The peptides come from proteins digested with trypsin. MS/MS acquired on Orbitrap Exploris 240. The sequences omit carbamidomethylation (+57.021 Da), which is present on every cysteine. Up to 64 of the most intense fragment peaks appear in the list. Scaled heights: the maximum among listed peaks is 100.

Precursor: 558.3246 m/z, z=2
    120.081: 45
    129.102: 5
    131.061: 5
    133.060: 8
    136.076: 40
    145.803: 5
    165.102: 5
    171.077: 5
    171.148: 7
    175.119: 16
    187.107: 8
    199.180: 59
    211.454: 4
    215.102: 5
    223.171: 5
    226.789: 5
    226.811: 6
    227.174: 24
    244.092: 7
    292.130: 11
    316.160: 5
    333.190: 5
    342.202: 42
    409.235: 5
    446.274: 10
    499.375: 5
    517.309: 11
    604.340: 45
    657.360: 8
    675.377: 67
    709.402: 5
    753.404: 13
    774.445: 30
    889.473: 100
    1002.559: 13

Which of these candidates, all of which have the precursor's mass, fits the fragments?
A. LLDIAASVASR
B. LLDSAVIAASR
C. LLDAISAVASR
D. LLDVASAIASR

Option D: LLDVASAIASR. The number of matched b and y ions is 7 for A, 8 for B, 7 for C and 11 for D.

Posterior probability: 0.99
Fragment matches: 175.119 (y1) | 187.107 (internal DV-CO) | 199.180 (a2) | 215.102 (internal DV) | 227.174 (b2) | 316.160 (y3-NH3) | 333.190 (y3) | 342.202 (b3) | 446.274 (y4) | 517.309 (y5) | 604.340 (y6) | 657.360 (y7-H2O) | 675.377 (y7) | 774.445 (y8) | 889.473 (y9) | 1002.559 (y10)